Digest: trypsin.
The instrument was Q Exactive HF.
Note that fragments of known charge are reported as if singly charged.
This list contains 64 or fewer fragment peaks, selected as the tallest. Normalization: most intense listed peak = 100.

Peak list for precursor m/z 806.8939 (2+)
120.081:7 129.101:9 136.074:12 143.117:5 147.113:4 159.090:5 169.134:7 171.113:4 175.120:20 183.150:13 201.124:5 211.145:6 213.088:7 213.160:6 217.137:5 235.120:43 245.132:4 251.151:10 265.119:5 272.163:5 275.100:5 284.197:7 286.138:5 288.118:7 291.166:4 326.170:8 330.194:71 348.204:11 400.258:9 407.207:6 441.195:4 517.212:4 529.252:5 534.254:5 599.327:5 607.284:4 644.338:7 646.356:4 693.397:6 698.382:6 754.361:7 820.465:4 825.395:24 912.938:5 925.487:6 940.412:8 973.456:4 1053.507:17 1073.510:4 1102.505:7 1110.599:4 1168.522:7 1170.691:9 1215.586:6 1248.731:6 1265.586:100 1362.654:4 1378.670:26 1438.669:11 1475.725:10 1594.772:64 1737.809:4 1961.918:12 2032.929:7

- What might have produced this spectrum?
  * HPLPDLDAFAETMR (prob. 99%)

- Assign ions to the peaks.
  immonium F 120.081, y1 175.120, int. PL-CO 183.150, int. PL 211.145, int. PD 213.088, b2 235.120, int. LPD 326.170, b3-H2O 330.194, b3 348.204, y3 407.207, y5 607.284, y6 754.361, y7 825.395, y9 1053.507, y11 1265.586, y12 1378.670, b13 1438.669, y13 1475.725

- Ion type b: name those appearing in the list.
  b2, b3 and b13.

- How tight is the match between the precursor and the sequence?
  Using the theoretical m/z of 806.8930, one obtains an error of +1.1 ppm.

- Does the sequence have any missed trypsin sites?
  Missed sites: 0.